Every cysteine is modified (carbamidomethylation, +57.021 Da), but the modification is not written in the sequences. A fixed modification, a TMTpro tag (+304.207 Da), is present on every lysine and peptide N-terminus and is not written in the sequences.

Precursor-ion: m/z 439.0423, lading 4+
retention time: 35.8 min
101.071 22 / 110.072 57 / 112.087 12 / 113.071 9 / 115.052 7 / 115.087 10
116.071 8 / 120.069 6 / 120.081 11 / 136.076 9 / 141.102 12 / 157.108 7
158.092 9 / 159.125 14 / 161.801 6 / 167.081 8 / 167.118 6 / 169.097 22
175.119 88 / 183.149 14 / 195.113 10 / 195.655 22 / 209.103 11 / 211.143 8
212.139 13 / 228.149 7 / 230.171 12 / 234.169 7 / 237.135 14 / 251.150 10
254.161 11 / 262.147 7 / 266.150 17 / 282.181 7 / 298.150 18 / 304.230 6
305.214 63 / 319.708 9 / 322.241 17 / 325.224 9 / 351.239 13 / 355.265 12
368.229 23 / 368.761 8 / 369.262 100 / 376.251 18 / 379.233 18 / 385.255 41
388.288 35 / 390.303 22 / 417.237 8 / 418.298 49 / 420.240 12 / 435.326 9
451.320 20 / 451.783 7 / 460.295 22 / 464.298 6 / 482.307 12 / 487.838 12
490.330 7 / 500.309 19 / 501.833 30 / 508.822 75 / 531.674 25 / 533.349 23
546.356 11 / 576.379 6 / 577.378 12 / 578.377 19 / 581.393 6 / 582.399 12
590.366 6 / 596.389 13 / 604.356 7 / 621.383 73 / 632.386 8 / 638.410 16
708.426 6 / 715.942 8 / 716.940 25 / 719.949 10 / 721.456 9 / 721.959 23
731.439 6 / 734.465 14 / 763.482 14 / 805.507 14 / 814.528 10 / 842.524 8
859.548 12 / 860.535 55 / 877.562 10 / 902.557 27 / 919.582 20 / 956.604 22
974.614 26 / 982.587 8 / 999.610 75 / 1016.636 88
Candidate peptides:
1) KPPALPRPIR	0.99
Mods: only the fixed ones
Chemical formula: C69[13C]14H143N19[15N]4O17
Matched intensity: 47%
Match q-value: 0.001
Protein match: Retinaldehyde dehydrogenase 3 (ALDH1A3, P47895)
Residues: 16-25
Protein's organism: Homo sapiens
Matched peaks: R-NH3 immonium 112.087; y1-H2O 157.108; y1-NH3 158.092; y1 175.119; int PPA 266.150; int PAL 282.181; tag ion 305.214; y5²⁺ 319.708; y3-NH3 368.229; b1²⁺ 369.262; y6²⁺ 376.251; int PPAL 379.233; y3 385.255; y8-NH3²⁺ 451.783; y8²⁺ 460.295; int LPRP 464.298; y9-NH3²⁺ 500.309; b4²⁺ 501.833; y9²⁺ 508.822; y5-NH3 621.383; int PPALPR 632.386; y5 638.410; y6-NH3 734.465; y7-NH3 805.507; y8-NH3 902.557; y8 919.582; y9-NH3 999.610; y9 1016.636

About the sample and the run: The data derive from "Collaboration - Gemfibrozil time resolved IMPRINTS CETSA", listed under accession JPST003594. The material is from Homo sapiens. Sample details: strain: PC3; fraction: 8. Digested with trypsin. Spectra from Q Exactive, fragmentation method HCD.